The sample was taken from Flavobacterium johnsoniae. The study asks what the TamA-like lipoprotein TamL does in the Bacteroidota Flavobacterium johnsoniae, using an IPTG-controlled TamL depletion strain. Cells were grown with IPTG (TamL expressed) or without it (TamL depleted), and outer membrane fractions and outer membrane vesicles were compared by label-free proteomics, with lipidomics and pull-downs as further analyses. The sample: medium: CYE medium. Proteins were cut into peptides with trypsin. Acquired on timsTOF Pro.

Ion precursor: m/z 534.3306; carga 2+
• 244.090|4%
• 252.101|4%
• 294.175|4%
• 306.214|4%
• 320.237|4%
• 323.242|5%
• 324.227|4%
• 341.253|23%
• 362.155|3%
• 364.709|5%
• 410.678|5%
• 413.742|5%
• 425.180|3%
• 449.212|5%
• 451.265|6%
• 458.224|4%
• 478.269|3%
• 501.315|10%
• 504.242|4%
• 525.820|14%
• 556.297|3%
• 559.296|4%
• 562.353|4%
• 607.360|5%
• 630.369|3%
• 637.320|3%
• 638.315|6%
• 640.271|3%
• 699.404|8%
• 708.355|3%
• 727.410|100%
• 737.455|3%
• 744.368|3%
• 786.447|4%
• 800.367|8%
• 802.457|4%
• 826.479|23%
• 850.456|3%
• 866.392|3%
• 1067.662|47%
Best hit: KLVPEGIVGR
Estimated confidence: very strong, 99%
Mods: none
Elemental formula: C48H86N14O13
Source protein: Inosine-5'-monophosphate dehydrogenase (guaB, A0A1M7C5P0)
Precursor neutral mass: 1066.647 Da
Peak assignments: b3-H2O 323.24; b3-NH3 324.23; b3 341.25; y8++ 413.74; y5 501.32; parent-NH3++ 525.82; y7 727.41; b7 737.46; y8 826.48; parent 1067.66